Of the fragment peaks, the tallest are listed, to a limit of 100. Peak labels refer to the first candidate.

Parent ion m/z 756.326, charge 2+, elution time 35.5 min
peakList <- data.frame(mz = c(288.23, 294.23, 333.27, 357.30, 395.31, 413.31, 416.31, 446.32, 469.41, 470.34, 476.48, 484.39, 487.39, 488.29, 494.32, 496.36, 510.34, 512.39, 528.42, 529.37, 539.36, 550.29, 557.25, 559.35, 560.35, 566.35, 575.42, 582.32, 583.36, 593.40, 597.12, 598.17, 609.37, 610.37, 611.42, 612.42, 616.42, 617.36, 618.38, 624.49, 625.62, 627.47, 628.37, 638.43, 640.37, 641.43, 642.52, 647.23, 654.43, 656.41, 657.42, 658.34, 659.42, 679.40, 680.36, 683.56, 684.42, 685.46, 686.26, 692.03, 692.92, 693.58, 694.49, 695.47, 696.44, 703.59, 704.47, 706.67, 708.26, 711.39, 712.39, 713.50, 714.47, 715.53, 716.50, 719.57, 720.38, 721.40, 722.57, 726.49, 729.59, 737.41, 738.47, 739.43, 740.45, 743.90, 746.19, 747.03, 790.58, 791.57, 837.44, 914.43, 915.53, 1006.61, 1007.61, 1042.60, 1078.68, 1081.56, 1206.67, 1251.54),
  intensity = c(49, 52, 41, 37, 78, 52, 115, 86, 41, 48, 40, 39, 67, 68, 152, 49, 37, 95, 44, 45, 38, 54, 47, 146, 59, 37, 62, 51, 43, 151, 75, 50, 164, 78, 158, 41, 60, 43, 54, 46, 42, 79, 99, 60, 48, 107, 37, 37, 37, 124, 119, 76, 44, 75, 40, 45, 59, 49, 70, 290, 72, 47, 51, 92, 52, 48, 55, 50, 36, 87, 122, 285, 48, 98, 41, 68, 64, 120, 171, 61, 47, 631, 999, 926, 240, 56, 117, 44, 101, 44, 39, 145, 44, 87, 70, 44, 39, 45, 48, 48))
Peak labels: 288.23 (y2), 416.31 (y4), 469.41 (y5-H2O), 487.39 (y5), 488.29 (b4-H2O), 575.42 (b5-H2O), 593.40 (b5), 692.03 (y12++), 704.47 (b6-H2O), 722.57 (b6), 790.58 (y7), 791.57 (y7 M+1), 1006.61 (y9), 1206.67 (b11-H2O)
Peptide: EQTM(+15.99)SEC(+57.02)E(+14.02)AGALR
Probability: 25%
Alternatives: EQTM(+15.99)SE(+14.02)C(+57.02)EAGALR (prob. 15%)
Localization is not certain.

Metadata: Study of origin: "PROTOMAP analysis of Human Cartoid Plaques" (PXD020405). The sample was obtained from Homo sapiens. Sample conditions: material: carotid atherosclerotic plaque tissue; clinical group: carotid atherosclerosis; method: SDS-PAGE in-gel tryptic digest, label-free LC-MS/MS; fraction: gel band 5. The protein sample was treated with trypsin for digestion. Fragmentation = CID. Fragment masses are of low resolution, good to about 0.5 m/z.